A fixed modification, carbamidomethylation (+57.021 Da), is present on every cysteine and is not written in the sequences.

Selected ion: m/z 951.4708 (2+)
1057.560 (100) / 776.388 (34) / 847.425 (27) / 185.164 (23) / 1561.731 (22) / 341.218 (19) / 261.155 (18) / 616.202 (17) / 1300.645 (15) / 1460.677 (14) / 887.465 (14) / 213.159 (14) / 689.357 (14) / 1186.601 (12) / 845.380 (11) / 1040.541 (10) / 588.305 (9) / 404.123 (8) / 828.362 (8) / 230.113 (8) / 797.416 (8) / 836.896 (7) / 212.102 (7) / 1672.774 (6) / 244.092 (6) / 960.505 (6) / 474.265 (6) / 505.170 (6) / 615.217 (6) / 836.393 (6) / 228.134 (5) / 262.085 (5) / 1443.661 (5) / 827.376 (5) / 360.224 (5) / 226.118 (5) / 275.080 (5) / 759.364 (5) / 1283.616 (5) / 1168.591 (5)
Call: IVQTCNEPLASTNNVNK [0.99]
PTMs: only the fixed ones; Chemical formula: C78H132N24O29S; Theoretical neutral mass: 1900.9313 Da; Mass error: -2.2 ppm; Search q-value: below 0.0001; Taxon: Mus musculus; Measured neutral mass: 1900.927 Da; Order not shown by the fragments: I1-V2, N16-K17
Ions assigned: [(185.164, "a2"), (212.102, "int(QT-H2O)"), (213.159, "b2"), (228.134, "int(VQ)"), (230.113, "int(QT)"), (244.092, "int(NE)"), (261.155, "y2"), (262.085, "int(TC)"), (275.080, "int(CN)"), (341.218, "b3"), (360.224, "y3"), (404.123, "int(CNE)"), (474.265, "y4"), (505.170, "int(TCNE)"), (588.305, "y5"), (689.357, "y6"), (759.364, "y7-NH3"), (776.388, "y7"), (827.376, "b7-H2O"), (836.393, "y15-H2O^2"), (836.896, "y15-H2O^2 M+1"), (845.380, "b7"), (847.425, "y8"), (960.505, "y9"), (1040.541, "y10-NH3"), (1057.560, "y10"), (1168.591, "y11-H2O"), (1186.601, "y11"), (1283.616, "y12-NH3"), (1300.645, "y12"), (1443.661, "y13-NH3"), (1460.677, "y13"), (1561.731, "y14")]

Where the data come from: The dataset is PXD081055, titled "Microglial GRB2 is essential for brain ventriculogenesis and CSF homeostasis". Taxonomy: Mus musculus. The study asks how loss of the adaptor protein GRB2 in microglia affects brain development and cerebrospinal fluid homeostasis. Whole brains from control (Grb2 fl/fl) mice and hydrocephalic mice with microglia-specific Grb2 deletion (Cx3cr1-Cre Grb2 fl/fl) were compared by label-free proteomics. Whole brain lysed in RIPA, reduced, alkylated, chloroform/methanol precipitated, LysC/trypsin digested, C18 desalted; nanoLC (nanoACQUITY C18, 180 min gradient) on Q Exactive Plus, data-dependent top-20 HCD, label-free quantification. Sample conditions: material: whole brain; genotype: microglia-specific Grb2 knockout (Cx3cr1-Cre Grb2 fl/fl); health: hydrocephalus. The proteins underwent trypsin digestion. Setup: Q Exactive Plus, HCD.